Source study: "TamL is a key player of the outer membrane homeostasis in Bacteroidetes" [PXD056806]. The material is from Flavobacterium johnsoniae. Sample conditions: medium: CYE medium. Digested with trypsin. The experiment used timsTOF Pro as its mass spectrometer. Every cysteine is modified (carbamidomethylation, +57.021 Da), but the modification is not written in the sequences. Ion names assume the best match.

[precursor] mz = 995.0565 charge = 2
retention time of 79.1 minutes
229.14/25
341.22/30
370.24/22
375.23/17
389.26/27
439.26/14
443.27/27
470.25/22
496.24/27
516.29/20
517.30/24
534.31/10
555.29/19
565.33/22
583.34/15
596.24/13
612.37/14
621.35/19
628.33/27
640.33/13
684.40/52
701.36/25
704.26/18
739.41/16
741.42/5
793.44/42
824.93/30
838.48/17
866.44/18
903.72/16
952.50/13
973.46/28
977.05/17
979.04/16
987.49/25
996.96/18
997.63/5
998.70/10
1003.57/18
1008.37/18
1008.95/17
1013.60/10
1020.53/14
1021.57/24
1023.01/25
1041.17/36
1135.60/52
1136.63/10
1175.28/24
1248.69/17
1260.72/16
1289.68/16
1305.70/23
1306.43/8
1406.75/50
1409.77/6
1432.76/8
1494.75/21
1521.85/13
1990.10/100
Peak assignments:
| m/z | ion |
|---|---|
| 341.22 | b3 |
| 470.25 | b4 |
| 517.30 | y4 |
| 565.33 | b5-H2O |
| 583.34 | b5 |
| 612.37 | y5-H2O |
| 684.40 | b6 |
| 741.42 | b7 |
| 793.44 | y6 |
| 824.93 | y14++ |
| 952.50 | b9-NH3 |
| 1135.60 | y9 |
| 1248.69 | y10 |
| 1305.70 | y11 |
| 1406.75 | y12 |
Leading candidate: LLNELTGLDNIYLEQLK
Chance of being right: 0.90
Calculated monoisotopic mass: 1988.0830 Da
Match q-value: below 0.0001
Precursor neutral mass: 1988.098 Da
Stretches of unproven order: L1-N3, D9-I11, Y12-L13, E14-K17